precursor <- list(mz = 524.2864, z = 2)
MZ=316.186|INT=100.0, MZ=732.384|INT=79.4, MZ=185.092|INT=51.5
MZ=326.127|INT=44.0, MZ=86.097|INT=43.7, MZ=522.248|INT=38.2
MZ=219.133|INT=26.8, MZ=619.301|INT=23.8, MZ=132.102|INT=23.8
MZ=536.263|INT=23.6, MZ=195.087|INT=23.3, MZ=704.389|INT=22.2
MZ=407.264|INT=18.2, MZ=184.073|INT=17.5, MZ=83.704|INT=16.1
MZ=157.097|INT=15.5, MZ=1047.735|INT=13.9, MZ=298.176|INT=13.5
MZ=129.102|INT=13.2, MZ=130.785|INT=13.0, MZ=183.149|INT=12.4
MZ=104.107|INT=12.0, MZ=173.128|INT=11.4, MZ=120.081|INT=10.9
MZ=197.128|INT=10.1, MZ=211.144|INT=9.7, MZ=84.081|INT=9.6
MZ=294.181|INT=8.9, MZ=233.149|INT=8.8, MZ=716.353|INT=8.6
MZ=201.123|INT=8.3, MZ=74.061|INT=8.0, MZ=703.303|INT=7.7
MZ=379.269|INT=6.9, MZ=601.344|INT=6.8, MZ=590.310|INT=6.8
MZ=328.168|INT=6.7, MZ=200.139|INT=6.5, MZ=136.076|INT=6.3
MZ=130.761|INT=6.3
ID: GHMPVPIPSL
Chance of being right: 99%
Mods: none
Precursor mass error: -0.0 ppm
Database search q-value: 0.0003
Protein match: ETS domain-containing protein Elk-3 (ELK3, P41970)
Position in protein: 382-391
Species: Homo sapiens
Precursor neutral mass: 1046.558 Da
Matched peaks: immonium L/I = 86.10, y1 = 132.10, int. PS-CO = 157.10, int. PI-CO = 183.15, int. PS = 185.09, b2 = 195.09, int. PV = 197.13, y2-H2O = 201.12, int. PI = 211.14, y2 = 219.13, int. PVP = 294.18, y3-H2O = 298.18, y3 = 316.19, b3 = 326.13, int. MPV = 328.17, int. PVPI = 407.26, b5 = 522.25, b6 = 619.30, a7 = 704.39, b7 = 732.38

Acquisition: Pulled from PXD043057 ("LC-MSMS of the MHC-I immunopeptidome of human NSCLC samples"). Sample origin: Homo sapiens. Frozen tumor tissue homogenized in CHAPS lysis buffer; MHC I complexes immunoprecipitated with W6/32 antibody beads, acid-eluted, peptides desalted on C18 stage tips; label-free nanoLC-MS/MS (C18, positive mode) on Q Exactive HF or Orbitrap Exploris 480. Sample details: material: lung tumor tissue; clinical group: non-small cell lung carcinoma; extract: MHC class I immunoprecipitation (W6/32), eluted peptides. The spectra come from peptides that were not subjected to protease digestion.